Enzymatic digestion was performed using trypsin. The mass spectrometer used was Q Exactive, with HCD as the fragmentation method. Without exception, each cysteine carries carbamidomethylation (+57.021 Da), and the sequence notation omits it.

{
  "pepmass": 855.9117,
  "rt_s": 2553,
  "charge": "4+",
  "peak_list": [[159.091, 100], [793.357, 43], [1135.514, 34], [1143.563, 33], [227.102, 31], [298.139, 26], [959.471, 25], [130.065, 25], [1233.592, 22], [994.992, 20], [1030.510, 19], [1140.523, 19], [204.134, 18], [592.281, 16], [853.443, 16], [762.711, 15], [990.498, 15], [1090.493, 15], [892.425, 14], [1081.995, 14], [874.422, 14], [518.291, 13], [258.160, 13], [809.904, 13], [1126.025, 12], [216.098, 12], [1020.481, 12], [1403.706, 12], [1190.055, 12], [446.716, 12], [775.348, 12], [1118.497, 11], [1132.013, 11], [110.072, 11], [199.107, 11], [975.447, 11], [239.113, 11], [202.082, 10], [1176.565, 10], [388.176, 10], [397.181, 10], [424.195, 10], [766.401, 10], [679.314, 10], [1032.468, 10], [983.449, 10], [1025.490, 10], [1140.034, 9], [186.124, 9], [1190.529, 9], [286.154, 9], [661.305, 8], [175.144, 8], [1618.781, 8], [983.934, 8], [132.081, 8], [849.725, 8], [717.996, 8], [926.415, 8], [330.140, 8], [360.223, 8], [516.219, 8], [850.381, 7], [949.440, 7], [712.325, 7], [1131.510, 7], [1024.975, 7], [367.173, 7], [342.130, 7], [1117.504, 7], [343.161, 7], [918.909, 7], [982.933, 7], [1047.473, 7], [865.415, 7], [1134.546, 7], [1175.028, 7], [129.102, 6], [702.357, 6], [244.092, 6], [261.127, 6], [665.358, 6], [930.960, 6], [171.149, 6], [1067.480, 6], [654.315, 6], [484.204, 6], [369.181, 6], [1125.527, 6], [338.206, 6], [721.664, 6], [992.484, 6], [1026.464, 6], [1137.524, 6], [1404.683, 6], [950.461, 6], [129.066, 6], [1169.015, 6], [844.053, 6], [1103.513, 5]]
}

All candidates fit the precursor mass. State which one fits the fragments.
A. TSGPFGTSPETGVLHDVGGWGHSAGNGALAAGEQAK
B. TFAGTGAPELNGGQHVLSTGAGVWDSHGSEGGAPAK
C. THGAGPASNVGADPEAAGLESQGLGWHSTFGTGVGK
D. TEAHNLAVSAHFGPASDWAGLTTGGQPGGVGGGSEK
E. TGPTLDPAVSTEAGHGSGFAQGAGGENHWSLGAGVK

C.

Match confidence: 99%
Annotated peaks: 204.134 is y2 | 360.223 is y4 | 518.291 is y6 | 665.358 is y7 | 766.401 is y8 | 853.443 is y9 | 990.498 is y10 | 1176.565 is y11 | 1233.592 is y12 | 1403.706 is y14 | 702.357 is y14++ | 1618.781 is y16 | 809.904 is y16++ | 874.422 is y17++ | 930.960 is y18++ | 959.471 is y19++ | 994.992 is y20++ | 1030.510 is y21++ | 1143.563 is y23++ | 762.711 is y23+++ | 239.113 is b2 | 367.173 is b4 | 424.195 is b5 | 261.127 is b6++ | 592.281 is b7 | 679.314 is b8 | 793.357 is b9 | 397.181 is b9++ | 892.425 is b10 | 446.716 is b10++ | 949.440 is b11 | 1020.481 is b12 | 1135.514 is b13 | 129.102 is y1-H2O | 186.124 is y2-H2O | 865.415 is y17-H2O++ | 950.461 is y19-H2O++ | 1134.546 is y23-H2O++ | 661.305 is b8-H2O | 775.348 is b9-H2O | 388.176 is b9-H2O++ | 1117.504 is b13-H2O | 1118.497 is b13-NH3 | 992.484 is a12 | 129.066 is int. GA | 199.107 is int. PE-CO | 202.082 is int. SN | 216.098 is int. SQ | 227.102 is int. PE | 244.092 is int. GAD | 298.139 is int. PEA | 342.130 is int. DPE | 343.161 is int. VGAD | 110.072 is imm(H) | 159.091 is imm(W)